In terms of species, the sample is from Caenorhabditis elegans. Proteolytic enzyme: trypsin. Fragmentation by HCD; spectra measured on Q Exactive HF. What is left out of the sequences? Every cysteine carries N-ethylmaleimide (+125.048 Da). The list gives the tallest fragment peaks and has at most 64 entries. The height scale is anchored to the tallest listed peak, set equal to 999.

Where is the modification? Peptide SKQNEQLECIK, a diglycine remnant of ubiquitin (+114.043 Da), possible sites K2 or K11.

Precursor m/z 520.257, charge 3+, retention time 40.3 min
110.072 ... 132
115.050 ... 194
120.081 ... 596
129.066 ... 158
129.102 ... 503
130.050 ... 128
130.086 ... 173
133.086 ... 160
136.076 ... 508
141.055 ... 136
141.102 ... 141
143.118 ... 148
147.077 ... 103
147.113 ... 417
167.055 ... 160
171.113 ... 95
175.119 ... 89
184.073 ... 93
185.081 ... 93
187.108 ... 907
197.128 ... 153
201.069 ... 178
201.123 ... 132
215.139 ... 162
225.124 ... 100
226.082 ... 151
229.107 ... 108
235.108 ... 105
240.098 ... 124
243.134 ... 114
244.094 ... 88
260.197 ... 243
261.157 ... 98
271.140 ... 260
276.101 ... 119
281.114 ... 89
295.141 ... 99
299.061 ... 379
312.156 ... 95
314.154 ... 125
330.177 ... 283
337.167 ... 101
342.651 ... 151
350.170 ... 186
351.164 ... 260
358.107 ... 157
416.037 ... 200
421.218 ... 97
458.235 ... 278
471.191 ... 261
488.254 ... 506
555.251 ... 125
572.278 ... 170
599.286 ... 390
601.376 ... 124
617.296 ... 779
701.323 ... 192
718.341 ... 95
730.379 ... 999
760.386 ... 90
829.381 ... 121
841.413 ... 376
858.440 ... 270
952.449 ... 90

With the modification at K2, the peptide reads SK(gg)QNEQLECIK. Putting the modification on K2 matches y3 at 488.254, y4 at 617.296 and y5 at 730.379; putting it on K11 does not.

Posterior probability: 0.99
Fragment annotation:
147.113: y1 +K
260.197: y2 +I
488.254: y3 +C
617.296: y4 +E
730.379: y5 +L
858.440: y6 +Q
330.177: b2 +SK(gg)
458.235: b3 +Q
572.278: b4 +N
701.323: b5 +E
351.164: b5++
829.381: b6 +Q
129.102: y1-H2O
130.086: y1-NH3
599.286: y4-H2O
841.413: y6-NH3
555.251: b4-NH3
342.651: b5-NH3++
215.139: internal-LE-CO
225.124: internal-LE-H2O
226.082: internal-NE-H2O
243.134: internal-LE
244.094: internal-NE
358.107: internal-EC
471.191: internal-LEC